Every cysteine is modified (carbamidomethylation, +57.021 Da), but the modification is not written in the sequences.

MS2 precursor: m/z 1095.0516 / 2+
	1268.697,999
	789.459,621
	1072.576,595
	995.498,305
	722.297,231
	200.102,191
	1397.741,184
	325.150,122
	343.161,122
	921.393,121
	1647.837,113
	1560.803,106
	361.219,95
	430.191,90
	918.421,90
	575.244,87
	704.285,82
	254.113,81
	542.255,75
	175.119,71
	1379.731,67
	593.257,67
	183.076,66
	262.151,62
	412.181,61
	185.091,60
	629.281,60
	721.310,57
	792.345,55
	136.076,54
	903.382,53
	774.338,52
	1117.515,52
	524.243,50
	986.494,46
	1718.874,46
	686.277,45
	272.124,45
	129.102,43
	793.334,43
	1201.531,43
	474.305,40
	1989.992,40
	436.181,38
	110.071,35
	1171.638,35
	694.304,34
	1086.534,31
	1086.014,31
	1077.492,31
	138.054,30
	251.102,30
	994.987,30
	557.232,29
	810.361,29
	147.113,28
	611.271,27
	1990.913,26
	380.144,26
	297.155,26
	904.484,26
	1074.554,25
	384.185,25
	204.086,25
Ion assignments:
136.08: imm Y
175.12: y1
183.08: b2-NH3
185.09: internal PS
200.10: b2
251.10: internal SY
254.11: internal PSS-H2O
262.15: y2
272.12: internal PSS
297.16: b3
343.16: internal PSSA
361.22: y3
380.14: internal SYQ[+0.9840]
384.19: b4
430.19: internal PSSAS
474.31: y4
524.24: b6-H2O
542.26: b6
593.26: internal PSSASY
611.27: b7-H2O
774.34: b8-H2O
789.46: y7
792.35: b8
903.38: b9-H2O
904.48: y8
921.39: b9
986.49: y19-H2O²⁺
995.50: y19²⁺
1072.58: y10
1086.53: prec-NH3²⁺
1117.52: b11
1171.64: y11
1268.70: y12
1379.73: y13-H2O
1397.74: y13
1560.80: y14
1647.84: y15
1718.87: y16
1989.99: y19
Sequence: AQPSSASYQ[+0.9840]PVPADPFAIVSR (0.99)
Chemical formula: C98H149N25O32
Calculated mass: 2188.0800 Da
Intensity explained: 78%
Backbone bonds with an ion: 16 of 20
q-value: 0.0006
Residues whose order the peaks leave open: A1-Q2, P12-A13, P15-A17

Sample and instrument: Sampled organism(s): Homo sapiens. The sample: material: cells; treatment: bait: FLAG-S-USP46; extract: tandem affinity purification (anti-FLAG then S-protein). Protein cleavage by trypsin. These are HCD spectra acquired on Q Exactive.